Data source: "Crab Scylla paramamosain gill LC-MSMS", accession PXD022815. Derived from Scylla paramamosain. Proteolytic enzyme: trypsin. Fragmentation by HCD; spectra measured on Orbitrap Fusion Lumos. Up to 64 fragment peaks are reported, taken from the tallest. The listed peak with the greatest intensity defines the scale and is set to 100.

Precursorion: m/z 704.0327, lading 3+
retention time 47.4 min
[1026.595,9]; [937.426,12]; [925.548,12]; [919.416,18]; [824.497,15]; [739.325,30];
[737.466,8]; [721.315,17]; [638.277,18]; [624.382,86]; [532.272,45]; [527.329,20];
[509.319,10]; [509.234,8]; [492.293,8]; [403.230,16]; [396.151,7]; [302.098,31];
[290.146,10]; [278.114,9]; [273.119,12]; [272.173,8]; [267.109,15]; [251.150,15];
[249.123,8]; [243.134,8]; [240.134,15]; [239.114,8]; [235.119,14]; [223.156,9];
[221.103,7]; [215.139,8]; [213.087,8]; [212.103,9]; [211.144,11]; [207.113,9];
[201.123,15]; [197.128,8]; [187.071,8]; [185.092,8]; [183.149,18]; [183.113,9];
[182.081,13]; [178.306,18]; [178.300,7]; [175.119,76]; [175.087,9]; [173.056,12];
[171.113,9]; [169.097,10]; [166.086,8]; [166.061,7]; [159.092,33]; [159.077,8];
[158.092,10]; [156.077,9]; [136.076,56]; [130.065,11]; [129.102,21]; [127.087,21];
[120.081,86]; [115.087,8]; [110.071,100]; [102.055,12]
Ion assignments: 272.173 [y2 +RP]; 527.329 [y5 +AAI]; 624.382 [y6 +P]; 737.466 [y7 +I]; 824.497 [y8 +S]; 925.548 [y9 +T]; 1026.595 [y10 +T]; 267.109 [b2 +HE]; 396.151 [b3 +E]; 509.234 [b4 +L]; 638.277 [b5 +E]; 739.325 [b6 +T]; 937.426 [b8 +PT]; 721.315 [b6-H2O]; 919.416 [b8-H2O]; 239.114 [a2]; 169.097 [int PA]; 183.113 [int SI-H2O]; 183.149 [int IP-CO]; 201.123 [int SI]; 211.144 [int IP]; 215.139 [int EL-CO]; 240.134 [int PAA]; 243.134 [int EL]; 249.123 [int TF]; 509.319 [int PAAIR]; 102.055 [imm E]; 110.071 [imm H]; 120.081 [imm F]
Candidate peptides:
#1 HEELETPTFTTSIPAAIRP (99%)
PTMs: none
Theoretical neutral mass: 2109.0742 Da
Mass error: +1.0 ppm
Backbone bonds with an ion: 13 of 18
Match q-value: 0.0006
From protein: CLIC N-terminal domain-containing protein (O3P69_008440, A0AAW0SLK4)
Position in protein: 306-324
Protein's organism: Scylla paramamosain
Observed mass: 2109.076 Da